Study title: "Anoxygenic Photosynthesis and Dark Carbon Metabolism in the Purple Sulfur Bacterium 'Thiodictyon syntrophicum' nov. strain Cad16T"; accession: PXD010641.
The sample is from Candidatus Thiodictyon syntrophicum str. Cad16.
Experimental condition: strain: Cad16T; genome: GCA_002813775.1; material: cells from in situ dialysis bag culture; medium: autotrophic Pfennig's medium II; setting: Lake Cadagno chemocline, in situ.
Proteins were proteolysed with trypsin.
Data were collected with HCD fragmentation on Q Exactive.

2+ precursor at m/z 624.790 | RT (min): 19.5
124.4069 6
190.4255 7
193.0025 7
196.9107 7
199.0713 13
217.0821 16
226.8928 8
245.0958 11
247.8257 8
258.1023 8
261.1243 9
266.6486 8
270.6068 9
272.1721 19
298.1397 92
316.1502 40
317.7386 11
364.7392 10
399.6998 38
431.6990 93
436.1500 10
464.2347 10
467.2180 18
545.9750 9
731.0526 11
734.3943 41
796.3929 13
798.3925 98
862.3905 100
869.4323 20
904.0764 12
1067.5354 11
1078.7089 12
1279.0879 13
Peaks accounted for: 272.1721 is y2 +PR; 862.3905 is y7; 431.6990 is y7^2; 467.2180 is y8^2 +A; 217.0821 is b2 +DT; 316.1502 is b3 +V; 798.3925 is y7-CH4SO; 399.6998 is y7-CH4SO^2; 869.4323 is y8-CH4SO; 199.0713 is b2-H2O; 298.1397 is b3-H2O; 245.0958 is int PM[+15.9949]
Peptide: DTVAPM[+15.9949]M[+15.9949]AQPR (high, 90%)
PTMs: oxidation on M6 and oxidation on M7; Elemental formula: C50H85N15O18S2; Share of listed intensity explained: 70%; From protein: Antibiotic biosynthesis monooxygenase (THSYN_23115, A0A2K8UDI2); Residues: 76-86; Protein's organism: Candidatus Thiodictyon; Neutral mass: 1247.565 Da; Order not fixed by the main ion series: D1-T2, P5-Q9, P10-R11